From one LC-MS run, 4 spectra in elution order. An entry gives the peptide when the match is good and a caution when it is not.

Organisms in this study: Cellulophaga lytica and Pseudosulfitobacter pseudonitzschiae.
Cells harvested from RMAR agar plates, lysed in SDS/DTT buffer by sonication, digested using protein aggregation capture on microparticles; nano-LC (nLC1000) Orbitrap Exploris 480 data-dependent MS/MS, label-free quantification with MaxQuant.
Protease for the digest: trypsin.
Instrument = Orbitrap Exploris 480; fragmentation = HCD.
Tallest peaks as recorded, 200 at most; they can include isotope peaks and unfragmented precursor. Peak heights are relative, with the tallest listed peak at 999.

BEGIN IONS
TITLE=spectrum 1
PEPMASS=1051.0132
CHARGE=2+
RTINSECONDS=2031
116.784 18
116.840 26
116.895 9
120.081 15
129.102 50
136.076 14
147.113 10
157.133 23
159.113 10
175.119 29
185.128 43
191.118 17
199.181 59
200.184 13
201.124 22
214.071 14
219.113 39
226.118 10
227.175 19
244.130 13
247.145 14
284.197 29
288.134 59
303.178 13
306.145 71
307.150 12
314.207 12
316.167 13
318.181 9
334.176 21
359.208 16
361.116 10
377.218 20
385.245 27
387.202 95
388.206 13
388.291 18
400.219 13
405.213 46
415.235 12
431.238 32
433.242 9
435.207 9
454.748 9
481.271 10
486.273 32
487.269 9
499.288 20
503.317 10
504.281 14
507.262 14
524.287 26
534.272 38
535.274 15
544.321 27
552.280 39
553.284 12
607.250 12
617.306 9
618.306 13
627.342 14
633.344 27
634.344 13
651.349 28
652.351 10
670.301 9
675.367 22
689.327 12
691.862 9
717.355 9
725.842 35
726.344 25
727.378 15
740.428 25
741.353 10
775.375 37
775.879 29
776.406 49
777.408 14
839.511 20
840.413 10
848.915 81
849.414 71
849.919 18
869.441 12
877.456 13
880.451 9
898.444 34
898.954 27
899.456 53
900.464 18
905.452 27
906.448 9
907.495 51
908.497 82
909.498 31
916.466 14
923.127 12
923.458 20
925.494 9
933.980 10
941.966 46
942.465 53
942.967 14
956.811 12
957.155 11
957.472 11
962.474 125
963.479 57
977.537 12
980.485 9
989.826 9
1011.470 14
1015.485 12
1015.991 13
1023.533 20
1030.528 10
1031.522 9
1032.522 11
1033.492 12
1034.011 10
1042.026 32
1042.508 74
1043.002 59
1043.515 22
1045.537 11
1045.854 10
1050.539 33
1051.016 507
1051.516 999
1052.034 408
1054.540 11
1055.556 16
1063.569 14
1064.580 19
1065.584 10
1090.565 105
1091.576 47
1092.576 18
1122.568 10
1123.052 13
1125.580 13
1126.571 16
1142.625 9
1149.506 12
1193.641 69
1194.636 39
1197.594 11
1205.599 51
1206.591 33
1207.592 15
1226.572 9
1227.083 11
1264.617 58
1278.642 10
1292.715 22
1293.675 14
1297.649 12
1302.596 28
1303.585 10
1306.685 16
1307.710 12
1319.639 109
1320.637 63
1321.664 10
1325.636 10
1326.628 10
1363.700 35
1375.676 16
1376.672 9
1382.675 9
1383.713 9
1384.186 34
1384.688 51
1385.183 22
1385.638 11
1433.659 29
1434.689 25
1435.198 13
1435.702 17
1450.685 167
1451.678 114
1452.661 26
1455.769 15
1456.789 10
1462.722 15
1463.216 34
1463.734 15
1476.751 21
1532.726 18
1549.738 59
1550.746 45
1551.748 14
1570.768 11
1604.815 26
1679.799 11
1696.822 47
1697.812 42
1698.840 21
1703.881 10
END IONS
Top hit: AFSVFVMNDKGETMLQQR (confidence 0.99)
Monoisotopic mass: 2100.0132 Da | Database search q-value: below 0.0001 | Residues the ladder does not order: none
What each peak is: 120.081: immonium F; 175.119: y1+; 191.118: a2+; 219.113: b2+; 244.130: int. DK; 247.145: int. VF; 288.134: b3-H2O+; 303.178: y2+; 306.145: b3+; 307.150: b3+ isotope; 316.167: int. FSV-H2O; 334.176: int. FSV; 361.116: int. MND; 377.218: a4+; 387.202: b4-H2O+; 388.206: b4-H2O+ isotope; 405.213: b4+; 431.238: y3+; 433.242: int. SVFV; 524.287: a5+; 534.272: b5-H2O+; 535.274: b5-H2O+ isotope; 544.321: y4+; 552.280: b5+; 553.284: b5+ isotope; 633.344: b6-H2O+; 634.344: b6-H2O+ isotope; 651.349: b6+; 652.351: b6+ isotope; 675.367: y5+; 725.842: y12++; 726.344: y12++ isotope; 775.375: y13++; 775.879: y13++ isotope; 776.406: y6+; 777.408: y6+ isotope; 848.915: y14++; 849.414: y14++ isotope; 849.919: y14++ 2nd isotope; 898.444: y15++; 905.452: y7+; 906.448: y7+ isotope; 941.966: y16++; 942.465: y16++ isotope; 942.967: y16++ 2nd isotope; 962.474: y8+; 963.479: y8+ isotope; 1011.470: b9+; 1015.485: y17++; 1015.991: y17++ isotope; 1042.026: prec-H2O++; 1042.508: prec-NH3++; 1043.002: prec-NH3++ isotope; 1051.016: prec++; 1051.516: prec++ isotope; 1090.565: y9+; 1091.576: y9+ isotope; 1092.576: y9+ 2nd isotope; 1205.599: y10+; 1302.596: y11-NH3+; 1319.639: y11+; 1320.637: y11+ isotope; 1325.636: b12+; 1326.628: b12+ isotope; 1433.659: y12-NH3+; 1450.685: y12+; 1451.678: y12+ isotope; 1532.726: y13-NH3+; 1549.738: y13+; 1550.746: y13+ isotope; 1551.748: y13+ 2nd isotope; 1679.799: y14-NH3+; 1696.822: y14+; 1697.812: y14+ isotope

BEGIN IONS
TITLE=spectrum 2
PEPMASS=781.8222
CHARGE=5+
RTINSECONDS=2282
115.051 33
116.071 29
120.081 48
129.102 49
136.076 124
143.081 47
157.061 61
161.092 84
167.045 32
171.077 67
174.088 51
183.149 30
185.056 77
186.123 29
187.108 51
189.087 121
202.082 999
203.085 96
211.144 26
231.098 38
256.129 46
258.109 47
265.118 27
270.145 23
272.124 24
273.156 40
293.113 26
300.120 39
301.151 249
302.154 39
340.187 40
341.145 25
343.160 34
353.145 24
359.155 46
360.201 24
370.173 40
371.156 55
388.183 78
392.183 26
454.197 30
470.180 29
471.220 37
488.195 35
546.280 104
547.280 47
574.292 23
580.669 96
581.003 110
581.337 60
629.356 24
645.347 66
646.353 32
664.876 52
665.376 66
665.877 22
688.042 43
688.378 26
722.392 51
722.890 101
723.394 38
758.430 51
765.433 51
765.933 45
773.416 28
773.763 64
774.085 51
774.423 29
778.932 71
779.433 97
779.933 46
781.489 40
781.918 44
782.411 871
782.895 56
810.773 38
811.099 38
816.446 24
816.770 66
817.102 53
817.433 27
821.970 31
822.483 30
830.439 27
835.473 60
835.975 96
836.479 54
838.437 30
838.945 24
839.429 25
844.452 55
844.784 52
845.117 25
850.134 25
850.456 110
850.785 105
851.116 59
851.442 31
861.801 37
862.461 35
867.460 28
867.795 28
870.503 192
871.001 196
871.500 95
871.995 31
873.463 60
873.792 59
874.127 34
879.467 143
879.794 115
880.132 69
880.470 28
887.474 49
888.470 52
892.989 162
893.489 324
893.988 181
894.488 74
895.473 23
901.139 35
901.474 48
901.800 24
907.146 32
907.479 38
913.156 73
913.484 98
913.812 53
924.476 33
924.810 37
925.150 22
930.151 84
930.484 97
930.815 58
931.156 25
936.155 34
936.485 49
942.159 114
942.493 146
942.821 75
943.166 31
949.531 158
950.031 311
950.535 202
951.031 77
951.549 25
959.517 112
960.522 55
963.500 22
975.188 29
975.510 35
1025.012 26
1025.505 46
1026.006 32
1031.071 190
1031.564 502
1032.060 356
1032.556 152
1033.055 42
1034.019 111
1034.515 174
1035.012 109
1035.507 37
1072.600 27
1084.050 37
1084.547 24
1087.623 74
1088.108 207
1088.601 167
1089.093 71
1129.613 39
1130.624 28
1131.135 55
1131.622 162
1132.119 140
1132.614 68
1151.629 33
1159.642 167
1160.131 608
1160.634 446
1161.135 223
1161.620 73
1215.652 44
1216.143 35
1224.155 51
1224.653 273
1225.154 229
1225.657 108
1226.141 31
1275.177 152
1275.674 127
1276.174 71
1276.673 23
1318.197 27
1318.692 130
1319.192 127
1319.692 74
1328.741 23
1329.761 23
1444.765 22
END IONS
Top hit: EYVGLGIKPAKADGNYFQDVPLEISKLPTGSLSVNGK (confidence 0.60)
What each peak is: 120.081: immonium F; 129.102: y1-H2O+; 136.076: immonium Y; 186.123: y2-H2O+; 187.108: y2-NH3+; 265.118: a2+; 293.113: b2+; 301.151: y3-NH3+; 302.154: y3-NH3+ isotope; 392.183: b3+; 580.669: y17+++; 581.003: y17+++ isotope; 581.337: y17+++ 2nd isotope; 765.433: y15++; 765.933: y15++ isotope; 821.970: y16++; 830.439: b16-NH3++; 844.452: y9-H2O+; 862.461: y9+; 870.503: y17++; 871.001: y17++ isotope; 871.500: y17++ 2nd isotope; 871.995: y17++ 3rd isotope; 873.463: b24+++; 873.792: b24+++ isotope; 874.127: b24+++ 2nd isotope; 959.517: y10+; 960.522: y10+ isotope; 1025.012: b19-H2O++; 1025.505: b19-NH3++; 1026.006: b19-NH3++ isotope; 1034.019: b19++; 1034.515: b19++ isotope; 1035.012: b19++ 2nd isotope; 1035.507: b19++ 3rd isotope; 1072.600: y11+
Looks chimeric with: SNVSTSTEGSLYIDLIDAKNKELVWQGR (4+, m/z 781.66): 202.082: b2+; 360.201: y3+; 388.183: b4+; 546.280: y4+; 645.347: y5+; 758.430: y6+; 887.474: y7+; 1129.613: y9+; 1328.741: y11+

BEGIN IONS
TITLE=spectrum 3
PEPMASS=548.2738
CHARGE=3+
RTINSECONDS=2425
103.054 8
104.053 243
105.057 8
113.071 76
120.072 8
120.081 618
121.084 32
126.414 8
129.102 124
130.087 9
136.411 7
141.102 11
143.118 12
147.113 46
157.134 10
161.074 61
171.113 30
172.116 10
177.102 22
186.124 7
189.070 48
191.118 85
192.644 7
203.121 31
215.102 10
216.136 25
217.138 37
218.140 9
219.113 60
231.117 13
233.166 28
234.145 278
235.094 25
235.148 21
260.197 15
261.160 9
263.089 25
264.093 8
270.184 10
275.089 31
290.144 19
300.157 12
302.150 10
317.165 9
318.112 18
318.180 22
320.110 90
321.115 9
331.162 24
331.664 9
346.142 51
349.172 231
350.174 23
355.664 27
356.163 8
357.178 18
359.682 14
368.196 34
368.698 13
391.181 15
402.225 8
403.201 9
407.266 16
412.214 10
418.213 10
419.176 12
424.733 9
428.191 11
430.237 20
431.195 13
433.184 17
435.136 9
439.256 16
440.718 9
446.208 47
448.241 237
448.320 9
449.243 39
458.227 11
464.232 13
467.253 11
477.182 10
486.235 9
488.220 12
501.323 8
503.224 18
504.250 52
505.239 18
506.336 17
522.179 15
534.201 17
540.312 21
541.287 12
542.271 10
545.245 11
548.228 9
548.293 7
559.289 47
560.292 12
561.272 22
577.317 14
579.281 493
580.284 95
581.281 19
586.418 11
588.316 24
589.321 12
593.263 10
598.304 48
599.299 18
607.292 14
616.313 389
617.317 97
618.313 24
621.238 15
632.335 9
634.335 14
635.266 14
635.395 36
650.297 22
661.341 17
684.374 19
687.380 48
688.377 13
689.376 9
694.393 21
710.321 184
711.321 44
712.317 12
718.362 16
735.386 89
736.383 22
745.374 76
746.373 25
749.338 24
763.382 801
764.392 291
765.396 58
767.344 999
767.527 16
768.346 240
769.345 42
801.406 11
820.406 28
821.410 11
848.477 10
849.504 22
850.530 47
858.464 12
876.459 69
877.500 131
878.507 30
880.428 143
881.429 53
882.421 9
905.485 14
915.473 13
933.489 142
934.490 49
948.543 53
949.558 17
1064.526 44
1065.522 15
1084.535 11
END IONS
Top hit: KMGELGFLGMMVDSK (confidence 0.99)
Monoisotopic mass: 1641.7929 Da | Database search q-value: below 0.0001 | Residues the ladder does not order: K1-G3
What each peak is: 104.053: immonium M; 105.057: immonium M isotope; 120.081: immonium F; 121.084: immonium F isotope; 129.102: y1-H2O+; 130.087: y1-NH3+; 143.118: int. LG-CO; 147.113: y1+; 161.074: int. MG-CO; 171.113: int. LG; 172.116: int. LG isotope; 189.070: int. MG; 203.121: int. MV-CO; 215.102: int. VD; 216.136: y2-H2O+; 231.117: int. MV; 233.166: int. FL-CO; 234.145: y2+; 235.094: int. MM-CO; 235.148: y2+ isotope; 261.160: int. FL; 263.089: int. MM; 264.093: int. MM isotope; 290.144: y5++; 300.157: int. GEL; 317.165: b3+; 318.112: int. MGE; 318.180: int. LGF; 320.110: int. GMM; 321.115: int. GMM isotope; 331.162: y3-H2O+; 346.142: int. MVD; 349.172: y3+; 350.174: y3+ isotope; 355.664: y6++; 356.163: y6++ isotope; 357.178: int. GELG; 418.213: a4+; 419.176: int. GMMV; 431.195: int. MGEL; 440.718: y8++; 446.208: b4+; 448.241: y4+; 449.243: y4+ isotope; 477.182: int. MMVD; 542.271: prec-H2O+++; 559.289: b5+; 560.292: b5+ isotope; 561.272: y5-H2O+; 579.281: y5+; 580.284: y5+ isotope; 588.316: a6+; 589.321: a6+ isotope; 598.304: b6-H2O+; 599.299: y11++; 616.313: b6+; 617.317: b6+ isotope; 710.321: y6+; 711.321: y6+ isotope; 735.386: a7+; 736.383: a7+ isotope; 745.374: b7-H2O+; 746.373: b7-H2O+ isotope; 749.338: y7-H2O+; 763.382: b7+; 764.392: b7+ isotope; 765.396: b7+ 2nd isotope; 767.344: y7+; 768.346: y7+ isotope; 769.345: y7+ 2nd isotope; 876.459: b8+; 880.428: y8+; 881.429: y8+ isotope; 915.473: b9-H2O+; 933.489: b9+; 934.490: b9+ isotope; 1064.526: b10+; 1065.522: b10+ isotope

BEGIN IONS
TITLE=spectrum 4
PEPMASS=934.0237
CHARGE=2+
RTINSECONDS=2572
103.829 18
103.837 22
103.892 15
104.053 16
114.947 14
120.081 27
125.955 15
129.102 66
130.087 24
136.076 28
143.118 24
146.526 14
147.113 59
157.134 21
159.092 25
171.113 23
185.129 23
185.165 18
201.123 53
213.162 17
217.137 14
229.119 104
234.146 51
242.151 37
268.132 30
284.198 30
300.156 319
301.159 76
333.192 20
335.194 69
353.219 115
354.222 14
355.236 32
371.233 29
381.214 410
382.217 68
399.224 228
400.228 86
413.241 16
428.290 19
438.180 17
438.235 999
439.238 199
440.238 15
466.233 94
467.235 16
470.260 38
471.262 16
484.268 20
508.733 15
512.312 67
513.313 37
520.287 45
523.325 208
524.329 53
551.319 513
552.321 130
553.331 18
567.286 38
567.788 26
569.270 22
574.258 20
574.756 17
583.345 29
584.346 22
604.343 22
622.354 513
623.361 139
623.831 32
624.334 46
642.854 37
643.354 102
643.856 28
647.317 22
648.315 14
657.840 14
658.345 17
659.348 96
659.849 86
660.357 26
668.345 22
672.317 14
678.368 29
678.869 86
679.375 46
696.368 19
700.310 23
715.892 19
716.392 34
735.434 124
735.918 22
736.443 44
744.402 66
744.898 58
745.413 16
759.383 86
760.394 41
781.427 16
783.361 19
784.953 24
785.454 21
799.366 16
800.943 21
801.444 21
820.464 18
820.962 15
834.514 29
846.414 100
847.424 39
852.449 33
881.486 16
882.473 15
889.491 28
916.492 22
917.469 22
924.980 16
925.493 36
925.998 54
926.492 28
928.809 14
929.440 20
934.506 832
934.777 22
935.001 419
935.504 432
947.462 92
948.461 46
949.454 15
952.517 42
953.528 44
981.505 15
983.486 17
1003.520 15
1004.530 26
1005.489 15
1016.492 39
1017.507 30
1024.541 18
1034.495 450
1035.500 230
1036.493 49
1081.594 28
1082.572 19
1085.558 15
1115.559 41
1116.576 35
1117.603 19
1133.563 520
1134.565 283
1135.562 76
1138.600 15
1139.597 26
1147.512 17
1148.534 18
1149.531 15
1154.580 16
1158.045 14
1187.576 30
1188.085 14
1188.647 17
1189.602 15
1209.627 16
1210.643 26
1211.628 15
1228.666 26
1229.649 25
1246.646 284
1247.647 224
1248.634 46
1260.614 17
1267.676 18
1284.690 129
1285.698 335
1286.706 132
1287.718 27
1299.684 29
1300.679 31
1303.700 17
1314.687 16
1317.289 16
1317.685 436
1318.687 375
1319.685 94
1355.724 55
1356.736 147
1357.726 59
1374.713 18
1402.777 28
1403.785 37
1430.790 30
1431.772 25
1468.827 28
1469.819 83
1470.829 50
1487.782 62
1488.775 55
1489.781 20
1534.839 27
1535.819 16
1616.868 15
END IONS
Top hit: DLAVIAPALDKINEAWK (confidence 0.99)
Monoisotopic mass: 1866.0251 Da | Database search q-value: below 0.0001 | Residues the ladder does not order: D1-L2, P7-L9, D10-I12, N13-A15
What each peak is: 129.102: y1-H2O+; 130.087: y1-NH3+; 147.113: y1+; 159.092: immonium W; 201.123: a2+; 229.119: b2+; 300.156: b3+; 301.159: b3+ isotope; 333.192: y2+; 381.214: b4-H2O+; 382.217: b4-H2O+ isotope; 399.224: b4+; 400.228: b4+ isotope; 512.312: b5+; 513.313: b5+ isotope; 583.345: b6+; 584.346: b6+ isotope; 642.854: y11++; 647.317: y5+; 648.315: y5+ isotope; 678.368: y12++; 852.449: b16-NH3++; 925.493: prec-NH3++; 925.998: prec-NH3++ isotope; 926.492: prec-NH3++ 2nd isotope; 1003.520: y8+; 1267.676: y11-NH3+; 1284.690: y11+; 1355.724: y12+; 1468.827: y13+; 1534.839: b15+